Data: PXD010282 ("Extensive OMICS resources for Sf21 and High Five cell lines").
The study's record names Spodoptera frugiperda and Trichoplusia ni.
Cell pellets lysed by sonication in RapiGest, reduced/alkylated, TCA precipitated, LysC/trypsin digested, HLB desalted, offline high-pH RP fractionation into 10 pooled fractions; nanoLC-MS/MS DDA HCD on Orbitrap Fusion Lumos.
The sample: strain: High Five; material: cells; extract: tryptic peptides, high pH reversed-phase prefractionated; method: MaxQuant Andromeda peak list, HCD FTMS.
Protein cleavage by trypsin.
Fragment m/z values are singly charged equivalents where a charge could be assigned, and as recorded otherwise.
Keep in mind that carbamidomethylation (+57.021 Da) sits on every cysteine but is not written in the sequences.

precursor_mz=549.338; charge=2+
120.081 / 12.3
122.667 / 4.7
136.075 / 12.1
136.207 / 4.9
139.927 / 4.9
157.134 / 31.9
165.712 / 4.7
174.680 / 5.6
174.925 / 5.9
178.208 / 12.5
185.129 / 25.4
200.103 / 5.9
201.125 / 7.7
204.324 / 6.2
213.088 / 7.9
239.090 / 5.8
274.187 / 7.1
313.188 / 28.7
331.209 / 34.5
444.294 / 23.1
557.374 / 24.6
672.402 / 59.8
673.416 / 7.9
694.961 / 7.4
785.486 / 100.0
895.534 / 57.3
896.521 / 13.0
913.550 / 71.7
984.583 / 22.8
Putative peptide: LAQLDLLGVR
Estimated probability: 0.99
PTMs: none
Explained intensity: 82%
Bonds covered: 8 of 9
Neutral mass: 1096.661 Da
Peak labels: 157.13 [a_2] | 185.13 [b_2] | 200.10 [internal AQ] | 274.19 [y_2] | 313.19 [b_3] | 331.21 [y_3] | 444.29 [y_4] | 557.37 [y_5] | 672.40 [y_6] | 785.49 [y_7] | 895.53 [y_8-H2O] | 896.52 [y_8-NH3] | 913.55 [y_8] | 984.58 [y_9]